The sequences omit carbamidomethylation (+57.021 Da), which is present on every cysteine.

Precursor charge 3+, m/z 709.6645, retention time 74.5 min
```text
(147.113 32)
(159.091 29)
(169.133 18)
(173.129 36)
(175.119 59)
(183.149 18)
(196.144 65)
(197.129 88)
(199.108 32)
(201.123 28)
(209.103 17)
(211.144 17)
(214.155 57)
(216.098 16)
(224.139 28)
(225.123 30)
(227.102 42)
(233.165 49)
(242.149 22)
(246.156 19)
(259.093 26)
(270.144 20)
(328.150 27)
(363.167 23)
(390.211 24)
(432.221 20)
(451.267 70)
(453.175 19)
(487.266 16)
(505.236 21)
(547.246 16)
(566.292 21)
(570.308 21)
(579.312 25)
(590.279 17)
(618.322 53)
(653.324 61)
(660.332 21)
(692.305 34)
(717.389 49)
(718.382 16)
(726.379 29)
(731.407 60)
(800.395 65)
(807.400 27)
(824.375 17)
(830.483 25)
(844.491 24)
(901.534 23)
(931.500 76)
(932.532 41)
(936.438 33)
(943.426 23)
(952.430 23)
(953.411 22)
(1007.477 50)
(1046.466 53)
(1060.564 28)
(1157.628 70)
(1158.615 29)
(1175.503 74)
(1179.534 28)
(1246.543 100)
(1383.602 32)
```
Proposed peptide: QLSSLSQHAEDMFSDLYR
Posterior probability: 0.99
PTMs: none; Formula: C91H139N25O32S; Share of listed intensity explained: 37%; Cleavages seen: 10 of 17; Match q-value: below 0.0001; Protein match: Wiskott-Aldrich syndrome protein family member (DPMN_050697, A0A9D4HNB3); Species: Dreissena polymorpha; Order taken from the database: Q1-L2, S3-Q7, D11-M12, L16-Y17
Fragment annotation:
```text
(147.113 32) none
(159.091 29) none
(169.133 18) none
(173.129 36) none
(175.119 59) y1
(183.149 18) none
(196.144 65) none
(197.129 88) none
(199.108 32) none
(201.123 28) none
(209.103 17) none
(211.144 17) none
(214.155 57) a2
(216.098 16) none
(224.139 28) b2-H2O
(225.123 30) b2-NH3
(227.102 42) none
(233.165 49) none
(242.149 22) b2
(246.156 19) none
(259.093 26) none
(270.144 20) none
(328.150 27) none
(363.167 23) none
(390.211 24) none
(432.221 20) b8-H2O++
(451.267 70) y3
(453.175 19) int HAED
(487.266 16) none
(505.236 21) none
(547.246 16) none
(566.292 21) y4
(570.308 21) none
(579.312 25) none
(590.279 17) none
(618.322 53) none
(653.324 61) y5
(660.332 21) none
(692.305 34) y11++
(717.389 49) none
(718.382 16) none
(726.379 29) b7-H2O
(731.407 60) none
(800.395 65) y6
(807.400 27) none
(824.375 17) none
(830.483 25) none
(844.491 24) none
(901.534 23) none
(931.500 76) none
(932.532 41) none
(936.438 33) none
(943.426 23) y16++
(952.430 23) none
(953.411 22) none
(1007.477 50) none
(1046.466 53) y8
(1060.564 28) none
(1157.628 70) none
(1158.615 29) none
(1175.503 74) y9
(1179.534 28) b11-NH3
(1246.543 100) y10
(1383.602 32) y11
```

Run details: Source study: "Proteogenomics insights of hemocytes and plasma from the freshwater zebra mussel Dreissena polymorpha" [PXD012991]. Organism(s): Dreissena polymorpha. Digestion enzyme: trypsin. The measurements were made on Q Exactive.